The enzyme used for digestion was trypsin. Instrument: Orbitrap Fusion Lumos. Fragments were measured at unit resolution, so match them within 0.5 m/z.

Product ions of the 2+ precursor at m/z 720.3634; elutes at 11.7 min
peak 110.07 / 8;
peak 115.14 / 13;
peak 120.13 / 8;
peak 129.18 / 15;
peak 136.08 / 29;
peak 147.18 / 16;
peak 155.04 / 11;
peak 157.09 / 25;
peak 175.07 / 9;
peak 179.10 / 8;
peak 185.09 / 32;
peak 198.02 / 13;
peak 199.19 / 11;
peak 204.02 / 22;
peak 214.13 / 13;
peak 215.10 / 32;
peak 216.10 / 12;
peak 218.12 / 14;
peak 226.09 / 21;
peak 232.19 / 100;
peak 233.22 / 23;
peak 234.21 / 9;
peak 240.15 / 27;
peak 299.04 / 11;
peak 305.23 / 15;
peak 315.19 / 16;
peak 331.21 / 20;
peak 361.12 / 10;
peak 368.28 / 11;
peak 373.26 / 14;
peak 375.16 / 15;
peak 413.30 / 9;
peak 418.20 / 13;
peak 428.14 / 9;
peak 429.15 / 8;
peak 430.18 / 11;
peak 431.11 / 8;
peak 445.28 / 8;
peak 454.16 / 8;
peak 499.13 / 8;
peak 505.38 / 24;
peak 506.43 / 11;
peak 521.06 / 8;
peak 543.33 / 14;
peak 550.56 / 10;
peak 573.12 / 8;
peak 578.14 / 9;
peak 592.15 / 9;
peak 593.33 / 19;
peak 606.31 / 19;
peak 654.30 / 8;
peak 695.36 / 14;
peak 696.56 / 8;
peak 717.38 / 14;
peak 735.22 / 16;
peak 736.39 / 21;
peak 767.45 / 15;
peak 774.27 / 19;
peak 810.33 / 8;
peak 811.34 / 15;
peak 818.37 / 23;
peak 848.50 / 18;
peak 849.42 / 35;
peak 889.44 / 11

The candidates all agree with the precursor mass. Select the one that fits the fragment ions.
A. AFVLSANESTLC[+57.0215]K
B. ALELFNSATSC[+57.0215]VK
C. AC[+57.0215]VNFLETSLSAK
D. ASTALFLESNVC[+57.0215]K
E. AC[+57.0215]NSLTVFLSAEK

(C)

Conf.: almost certain
Fragment annotation:
| m/z | ion |
|---|---|
| 232.19 | b2+ |
| 505.38 | y5+ |
| 331.21 | b3+ |
| 606.31 | y6+ |
| 848.50 | y8+ |
| 147.18 | y1+ |
| 129.18 | y1-H2O+ |
| 305.23 | y3+ |
| 717.38 | y7-H2O+ |
| 218.12 | y2+ |
| 214.13 | b2-H2O+ |
| 418.20 | y4+ |
| 368.28 | y7++ |
| 428.14 | b4-NH3+ |
| 120.13 | imm. F |
| 445.28 | b4+ |